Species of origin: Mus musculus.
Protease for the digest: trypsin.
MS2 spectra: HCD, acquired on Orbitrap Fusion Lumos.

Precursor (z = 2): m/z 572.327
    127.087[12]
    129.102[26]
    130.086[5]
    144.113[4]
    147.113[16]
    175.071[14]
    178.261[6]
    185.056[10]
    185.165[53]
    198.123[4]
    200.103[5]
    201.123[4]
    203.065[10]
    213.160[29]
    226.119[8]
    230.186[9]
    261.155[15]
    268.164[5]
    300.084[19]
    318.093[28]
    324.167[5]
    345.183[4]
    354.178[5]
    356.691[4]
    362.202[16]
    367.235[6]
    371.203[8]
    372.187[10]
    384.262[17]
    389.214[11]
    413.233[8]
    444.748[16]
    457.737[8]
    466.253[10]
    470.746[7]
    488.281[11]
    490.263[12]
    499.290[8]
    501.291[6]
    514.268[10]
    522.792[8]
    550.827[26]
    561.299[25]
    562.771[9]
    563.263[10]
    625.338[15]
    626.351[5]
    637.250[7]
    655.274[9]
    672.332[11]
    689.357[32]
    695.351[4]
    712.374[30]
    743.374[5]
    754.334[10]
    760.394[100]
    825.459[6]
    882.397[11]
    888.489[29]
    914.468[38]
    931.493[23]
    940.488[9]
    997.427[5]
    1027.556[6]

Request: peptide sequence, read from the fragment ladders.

The 2+ precursor at m/z 572.327 corresponds to a neutral mass of 1142.639 Da.

y ions in order from the C-terminus, measured from water plus a proton (19.018):
y1 147.113: +128.095 = K
y3 362.202: +215.089 = perhaps N + T, or Q + S (order unknown)
y4 490.263: +128.061 = Q
y5 561.299: +71.036 = A
y6 689.357: +128.058 = Q
y7 760.394: +71.037 = A
y8 931.493: +171.099 = K(+43.01)
Step from the final y ion to the whole peptide (MH+): 212.15 = perhaps L/I + V (order unknown)

b series | from N-terminus | start H+ (1.007):
b2 213.160: +212.153 = perhaps L/I + V (order unknown)
b3 384.262: +171.102 = K(+43.01)

Reading, N- to C-terminus: <212.153>K[Carbamyl]AQAQ<215.089>K (unresolved stretches are given as masses).

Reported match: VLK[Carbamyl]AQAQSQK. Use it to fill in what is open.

Gap 212.153 -> VL (212.152)
Gap 215.089 -> SQ (215.091)
Total: 1142.641 Da calculated, 1142.639 Da from the precursor.

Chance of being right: 85%
Assigned peaks:
129.10  y1-H2O
130.09  y1-NH3
147.11  y1
185.17  a2
200.10  internal AQ
213.16  b2
345.18  y6++
362.20  y3
367.24  b3-NH3
371.20  internal K[Carbamyl]AQ
372.19  y7-NH3++
384.26  b3
457.74  y8-NH3++
466.25  y8++
490.26  y4
522.79  y9++
561.30  y5
672.33  y6-NH3
689.36  y6
743.37  y7-NH3
760.39  y7
914.47  y8-NH3
931.49  y8
1027.56  y9-NH3